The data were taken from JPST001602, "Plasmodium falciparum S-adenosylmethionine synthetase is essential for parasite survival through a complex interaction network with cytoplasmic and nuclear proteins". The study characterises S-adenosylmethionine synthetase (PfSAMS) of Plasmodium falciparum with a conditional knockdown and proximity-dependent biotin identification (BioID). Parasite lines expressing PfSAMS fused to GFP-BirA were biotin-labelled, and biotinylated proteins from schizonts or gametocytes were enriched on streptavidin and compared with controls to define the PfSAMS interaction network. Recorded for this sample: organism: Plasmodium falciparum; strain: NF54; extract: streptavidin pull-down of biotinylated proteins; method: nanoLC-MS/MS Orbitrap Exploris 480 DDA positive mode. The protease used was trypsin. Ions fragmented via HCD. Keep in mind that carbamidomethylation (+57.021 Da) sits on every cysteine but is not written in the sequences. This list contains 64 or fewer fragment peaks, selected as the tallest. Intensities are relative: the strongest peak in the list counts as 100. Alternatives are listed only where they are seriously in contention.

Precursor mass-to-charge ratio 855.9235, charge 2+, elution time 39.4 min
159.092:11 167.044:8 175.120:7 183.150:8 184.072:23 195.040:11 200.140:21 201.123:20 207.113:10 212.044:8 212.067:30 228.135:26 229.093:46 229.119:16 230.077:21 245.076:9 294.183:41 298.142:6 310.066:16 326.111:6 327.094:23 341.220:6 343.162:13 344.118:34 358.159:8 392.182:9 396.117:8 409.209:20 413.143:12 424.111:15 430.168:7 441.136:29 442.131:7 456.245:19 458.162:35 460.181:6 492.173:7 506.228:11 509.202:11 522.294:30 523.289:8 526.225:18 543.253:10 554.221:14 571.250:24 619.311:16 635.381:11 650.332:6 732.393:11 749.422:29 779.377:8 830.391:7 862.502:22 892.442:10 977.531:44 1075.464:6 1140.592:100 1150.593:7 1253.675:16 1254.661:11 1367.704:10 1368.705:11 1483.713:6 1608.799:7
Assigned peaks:
1140.592	y9
229.093	b2
977.531	y8
294.183	y2
458.162	b4
344.118	b3
212.067	b2-NH3
522.294	y4
441.136	b4-NH3
749.422	y6
228.135	int. NI
571.250	b5
327.094	b3-NH3
862.502	y7
200.140	int. NI-CO
230.077	int. ND
409.209	y3
201.123	int. DI-CO
456.245	int. DINL
229.119	int. DI
1253.675	y10
554.221	b5-NH3
343.162	int. DNI
1368.705	y11 iso1
732.393	y6-NH3
506.228	int. DNIY
635.381	y5
543.253	a5
1367.704	y11
392.182	y3-NH3
430.168	a4
326.111	b3-H2O
341.220	int. INL
Candidates, best first:
#1 NNDNIYDINLLDFK | confident, 99%
Elemental formula: C76H115N19O26
Calculated mass: 1709.8261 Da
Error: +3.7 ppm
Cleavages seen: 11 of 13
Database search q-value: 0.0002
Neutral mass: 1709.832 Da
Order taken from the database: F13-K14